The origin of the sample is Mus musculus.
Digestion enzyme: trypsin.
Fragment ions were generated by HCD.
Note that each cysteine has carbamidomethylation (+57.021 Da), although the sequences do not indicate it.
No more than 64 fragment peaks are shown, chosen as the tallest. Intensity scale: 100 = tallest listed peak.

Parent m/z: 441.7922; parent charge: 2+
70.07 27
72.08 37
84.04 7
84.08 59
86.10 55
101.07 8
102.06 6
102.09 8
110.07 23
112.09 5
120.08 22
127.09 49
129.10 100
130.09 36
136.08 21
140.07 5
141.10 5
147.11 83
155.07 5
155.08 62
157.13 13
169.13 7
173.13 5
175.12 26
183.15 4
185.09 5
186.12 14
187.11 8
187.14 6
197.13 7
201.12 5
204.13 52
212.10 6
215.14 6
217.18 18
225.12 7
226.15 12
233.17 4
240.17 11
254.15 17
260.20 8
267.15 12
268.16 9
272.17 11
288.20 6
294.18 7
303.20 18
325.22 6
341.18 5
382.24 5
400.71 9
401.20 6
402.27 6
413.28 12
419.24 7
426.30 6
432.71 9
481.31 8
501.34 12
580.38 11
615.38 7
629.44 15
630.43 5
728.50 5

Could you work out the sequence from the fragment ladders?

The 2+ precursor at m/z 441.7922 corresponds to a neutral mass of 881.570 Da.

We read the y series from the C-terminus, starting from water plus a proton (19.018):
y1 147.11: +128.09 = K
y2 204.13: +57.02 = G
y3 303.20: +99.07 = V
y4 402.27: +99.07 = V
y5 501.34: +99.07 = V
y6 629.44: +128.10 = K
y7 728.50: +99.06 = V
From the end of the y ladder to the whole peptide (MH+): 154.08 = a mass that would fit G + P

b-ion series, N-terminus onward, starting at 1.007 (a proton):
b2 155.08: +154.07 = a mass that would fit G + P
b3 254.15: +99.07 = V
b4 382.24: +128.09 = K
b5 481.31: +99.07 = V
b6 580.38: +99.07 = V
From the final b ion to the whole peptide (MH+ minus water): 284.19 = a mass that would fit K + R

Partial sequence: <gap 154.07>VKVVVGK.

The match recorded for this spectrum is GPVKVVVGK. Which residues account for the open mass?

154.07 = GP (calculated 154.074)
Its calculated mass is 881.570 Da, and the precursor gives 881.570.

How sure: 99%
Identified fragments:
P immonium 70.07
V immonium 72.08
K-NH3 immonium 84.08
a2 127.09
y1-H2O 129.10
y1-NH3 130.09
y1 147.11
b2 155.08
int PV-CO 169.13
y2-H2O 186.12
y2-NH3 187.11
int PV 197.13
y2 204.13
a3 226.15
b3 254.15
y3 303.20
int PVK 325.22
b4 382.24
y4 402.27
y8²⁺ 413.28
b5 481.31
y5 501.34
b6 580.38
y6 629.44
y7 728.50